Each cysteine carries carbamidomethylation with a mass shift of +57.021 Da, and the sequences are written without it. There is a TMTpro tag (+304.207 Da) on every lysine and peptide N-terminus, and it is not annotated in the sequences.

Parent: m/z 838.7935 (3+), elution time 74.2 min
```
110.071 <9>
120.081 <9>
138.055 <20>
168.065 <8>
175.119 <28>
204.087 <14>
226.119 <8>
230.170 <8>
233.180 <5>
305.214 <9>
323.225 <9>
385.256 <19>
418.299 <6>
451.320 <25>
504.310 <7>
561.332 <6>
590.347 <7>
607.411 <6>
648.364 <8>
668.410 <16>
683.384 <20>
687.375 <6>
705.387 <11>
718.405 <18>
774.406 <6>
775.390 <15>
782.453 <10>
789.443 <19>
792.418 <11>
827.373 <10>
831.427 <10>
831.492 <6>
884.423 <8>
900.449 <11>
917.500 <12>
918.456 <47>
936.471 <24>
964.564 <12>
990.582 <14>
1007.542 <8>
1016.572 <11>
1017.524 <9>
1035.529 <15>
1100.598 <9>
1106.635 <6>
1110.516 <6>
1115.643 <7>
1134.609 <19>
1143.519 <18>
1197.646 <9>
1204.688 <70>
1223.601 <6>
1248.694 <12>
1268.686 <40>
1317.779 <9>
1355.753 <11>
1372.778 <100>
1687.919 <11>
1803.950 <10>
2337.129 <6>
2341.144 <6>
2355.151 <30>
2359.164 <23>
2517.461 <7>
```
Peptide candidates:
  GAAGSGSGSVVLPAGM(ox)INPSVPIR | 99%
Explained intensity: 27%
Backbone bonds with an ion: 11 of 23
Source protein: Neurobeachin (Nbea, A0A8I6AP41)
Location: 37-60
Organism: Rattus norvegicus
Neutral mass: 2513.359 Da
Assigned peaks:
175.119  y(1)
226.119  PAG internal
305.214  whole tag
385.256  y(3)
504.310  b(3)
561.332  b(4)
648.364  b(5)
668.410  y(6)
687.375  b(6)-H2O
705.387  b(6)
774.406  b(7)-H2O
782.453  y(7)
792.418  b(7)
831.427  b(8)-H2O
918.456  b(9)-H2O
936.471  b(9)
1017.524  b(10)-H2O
1106.635  y(11)-CH4SO
1134.609  b(11)

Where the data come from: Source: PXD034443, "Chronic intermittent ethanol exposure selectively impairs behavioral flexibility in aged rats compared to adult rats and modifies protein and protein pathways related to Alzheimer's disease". Sample from Rattus norvegicus. Digestion: trypsin. Recorded on Q Exactive HF.